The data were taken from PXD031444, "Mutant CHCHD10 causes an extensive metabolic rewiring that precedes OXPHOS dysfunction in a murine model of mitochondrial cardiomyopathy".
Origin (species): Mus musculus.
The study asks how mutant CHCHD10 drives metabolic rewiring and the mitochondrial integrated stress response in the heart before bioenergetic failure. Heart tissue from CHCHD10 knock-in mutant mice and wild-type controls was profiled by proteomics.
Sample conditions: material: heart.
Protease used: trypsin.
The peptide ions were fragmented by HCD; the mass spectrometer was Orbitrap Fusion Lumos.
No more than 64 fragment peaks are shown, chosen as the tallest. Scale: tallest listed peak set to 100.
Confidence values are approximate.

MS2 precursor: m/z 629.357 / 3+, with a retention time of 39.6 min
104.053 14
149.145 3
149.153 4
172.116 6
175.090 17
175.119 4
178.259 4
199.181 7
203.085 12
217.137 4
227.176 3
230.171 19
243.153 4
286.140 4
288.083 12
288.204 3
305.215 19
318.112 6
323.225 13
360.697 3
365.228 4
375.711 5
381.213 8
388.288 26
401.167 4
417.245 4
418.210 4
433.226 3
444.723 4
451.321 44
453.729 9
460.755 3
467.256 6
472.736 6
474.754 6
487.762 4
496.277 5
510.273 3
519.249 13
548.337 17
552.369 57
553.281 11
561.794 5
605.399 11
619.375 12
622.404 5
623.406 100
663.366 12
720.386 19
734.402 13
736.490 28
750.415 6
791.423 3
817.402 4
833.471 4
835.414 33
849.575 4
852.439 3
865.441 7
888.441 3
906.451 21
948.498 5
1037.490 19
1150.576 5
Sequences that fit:
  MADK[TMTpro]DGDLIATK[TMTpro] (99%)
Calculated mass: 1885.0476 Da; Intensity explained: 65%; Backbone bonds with an ion: 9 of 11; Protein match: Calumenin (Calu, O35887); Position in protein: 162-173; Stretches of unproven order: M1-A2, G6-D7
Peaks accounted for:
104.053 14 imm(M)
149.145 3 ?
149.153 4 ?
172.116 6 ?
175.090 17 a2
175.119 4 ?
178.259 4 ?
199.181 7 int(LI-CO)
203.085 12 b2
217.137 4 ?
227.176 3 int(LI)
230.171 19 ?
243.153 4 ?
286.140 4 int(GDL)
288.083 12 int(DGD)
288.204 3 ?
305.215 19 cleaved tag
318.112 6 b3
323.225 13 ?
360.697 3 ?
365.228 4 ?
375.711 5 b4^2
381.213 8 ?
388.288 26 ?
401.167 4 int(DGDL)
417.245 4 ?
418.210 4 ?
433.226 3 b5^2
444.723 4 ?
451.321 44 y1
453.729 9 ?
460.755 3 ?
467.256 6 ?
472.736 6 ?
474.754 6 ?
487.762 4 ?
496.277 5 ?
510.273 3 ?
519.249 13 b7^2
548.337 17 int(DK[TMTpro])
552.369 57 y2
553.281 11 ?
561.794 5 ?
605.399 11 y3-H2O
619.375 12 int(ADK[TMTpro])
622.404 5 ?
623.406 100 y3
663.366 12 int(DK[TMTpro]D)
720.386 19 int(DK[TMTpro]DG)
734.402 13 int(ADK[TMTpro]D)
736.490 28 y4
750.415 6 b4
791.423 3 ?
817.402 4 ?
833.471 4 ?
835.414 33 ?
849.575 4 y5
852.439 3 ?
865.441 7 b5
888.441 3 ?
906.451 21 ?
948.498 5 ?
1037.490 19 b7
1150.576 5 b8